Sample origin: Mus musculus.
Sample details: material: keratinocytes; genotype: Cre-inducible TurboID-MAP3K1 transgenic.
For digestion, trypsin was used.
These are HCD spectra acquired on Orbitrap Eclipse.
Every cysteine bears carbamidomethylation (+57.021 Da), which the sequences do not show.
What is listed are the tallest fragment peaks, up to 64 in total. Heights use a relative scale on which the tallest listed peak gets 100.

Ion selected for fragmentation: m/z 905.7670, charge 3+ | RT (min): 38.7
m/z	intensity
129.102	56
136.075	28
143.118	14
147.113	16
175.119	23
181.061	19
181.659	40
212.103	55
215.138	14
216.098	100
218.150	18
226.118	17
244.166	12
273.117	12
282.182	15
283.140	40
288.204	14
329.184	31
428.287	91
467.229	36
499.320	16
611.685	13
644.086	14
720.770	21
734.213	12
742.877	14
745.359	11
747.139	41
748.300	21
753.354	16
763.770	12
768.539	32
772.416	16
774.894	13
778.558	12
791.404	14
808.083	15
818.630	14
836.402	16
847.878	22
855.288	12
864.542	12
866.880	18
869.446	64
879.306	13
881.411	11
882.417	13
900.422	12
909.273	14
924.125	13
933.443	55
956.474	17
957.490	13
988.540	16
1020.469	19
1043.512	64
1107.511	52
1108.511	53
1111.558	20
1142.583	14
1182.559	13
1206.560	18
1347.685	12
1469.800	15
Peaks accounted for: 175.12 y1+ +R; 288.20 y2+ +L; 836.40 y7+; 933.44 y8+ +P; 467.23 y8++; 1020.47 y9+ +S; 1107.51 y10+ +S; 1206.56 y11+ +V; 216.10 b2+ +SQ; 329.18 b3+ +L; 869.45 y8-CH4SO+; 956.47 y9-CH4SO+; 1043.51 y10-CH4SO+; 1142.58 y11-CH4SO+; 1108.51 b11-H2O+; 283.14 PNA internal
Top candidate: SQLPTLEQDGGTPNAVSSPGM(+15.99)SQELR
Probability: 0.90
Other candidates: -
Bonds covered: 9 of 25
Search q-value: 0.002
From protein: Transcriptional coactivator YAP1 (Yap1, P46938)
Location: 335-360
Organism: Mus musculus